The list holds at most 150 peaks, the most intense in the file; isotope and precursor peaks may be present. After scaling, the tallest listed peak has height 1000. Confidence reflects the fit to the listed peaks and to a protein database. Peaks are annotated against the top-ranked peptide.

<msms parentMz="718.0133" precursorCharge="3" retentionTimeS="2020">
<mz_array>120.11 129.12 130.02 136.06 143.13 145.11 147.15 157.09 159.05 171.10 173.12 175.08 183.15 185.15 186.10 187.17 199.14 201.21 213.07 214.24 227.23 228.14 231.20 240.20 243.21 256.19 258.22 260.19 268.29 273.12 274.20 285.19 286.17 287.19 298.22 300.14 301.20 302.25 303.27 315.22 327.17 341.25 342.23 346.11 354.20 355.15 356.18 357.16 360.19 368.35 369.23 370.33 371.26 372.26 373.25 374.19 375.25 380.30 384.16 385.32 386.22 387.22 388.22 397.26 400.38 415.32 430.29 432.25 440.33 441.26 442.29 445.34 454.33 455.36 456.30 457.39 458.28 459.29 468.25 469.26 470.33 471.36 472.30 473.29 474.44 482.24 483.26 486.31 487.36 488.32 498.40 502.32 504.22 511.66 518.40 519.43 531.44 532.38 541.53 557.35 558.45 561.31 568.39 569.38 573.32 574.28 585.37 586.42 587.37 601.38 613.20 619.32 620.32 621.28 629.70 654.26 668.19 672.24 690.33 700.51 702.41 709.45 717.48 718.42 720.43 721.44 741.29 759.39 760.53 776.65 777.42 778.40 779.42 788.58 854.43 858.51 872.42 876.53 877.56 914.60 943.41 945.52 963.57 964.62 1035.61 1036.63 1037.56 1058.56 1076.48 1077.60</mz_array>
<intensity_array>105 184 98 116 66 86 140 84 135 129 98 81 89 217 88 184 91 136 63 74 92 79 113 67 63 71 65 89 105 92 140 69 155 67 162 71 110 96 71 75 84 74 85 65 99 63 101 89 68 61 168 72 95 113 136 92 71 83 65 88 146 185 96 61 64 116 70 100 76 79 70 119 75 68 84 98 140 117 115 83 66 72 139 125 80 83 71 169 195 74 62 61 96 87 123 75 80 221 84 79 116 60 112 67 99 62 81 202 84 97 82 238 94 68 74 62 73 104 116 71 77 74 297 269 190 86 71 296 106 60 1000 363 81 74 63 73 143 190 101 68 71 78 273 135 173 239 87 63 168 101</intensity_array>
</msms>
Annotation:
129.12  y1-H2O
145.11  b2
147.15  y1
243.21  y2-NH3
260.19  y2
274.20  b3
371.26  y3-NH3
445.34  y4
504.22  b5
532.38  y5
619.32  y6 or b6
690.33  b7
702.41  y7-H2O
720.43  y7
721.44  y7 isotope
777.42  y8
778.40  y8 isotope
854.43  b18 2+
858.51  y9-H2O
872.42  b9-H2O
876.53  y9
877.56  y9 isotope
943.41  b10-H2O
945.52  y10-H2O
963.57  y10
964.62  y10 isotope
1076.48  b11
1077.60  b11 isotope
Call: SGETEDASIADLSVGTSSGQIK (confidence 99%)
Modifications: none
Calculated monoisotopic mass: 2151.0179 Da
Cleavages seen: 13 of 21
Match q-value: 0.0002
Measured neutral mass: 2151.018 Da
Residues whose order the peaks leave open: S1-G2, T4-E5, D6-A7, S8-D11, T16-S17, G19-Q20

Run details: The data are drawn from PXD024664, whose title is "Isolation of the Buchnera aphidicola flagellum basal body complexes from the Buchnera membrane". The sample derives from Buchnera aphidicola str. APS (Acyrthosiphon pisum). Conditions of this sample: strain: APS (symbiont of Acyrthosiphon pisum); material: Buchnera cells isolated from pea aphids; host: Acyrthosiphon pisum line LSR1, 4th instar. Peptides were produced with trypsin as the protease. The experiment used Orbitrap Fusion as its mass spectrometer. Low-resolution MS/MS; allow 0.5 m/z on fragment masses.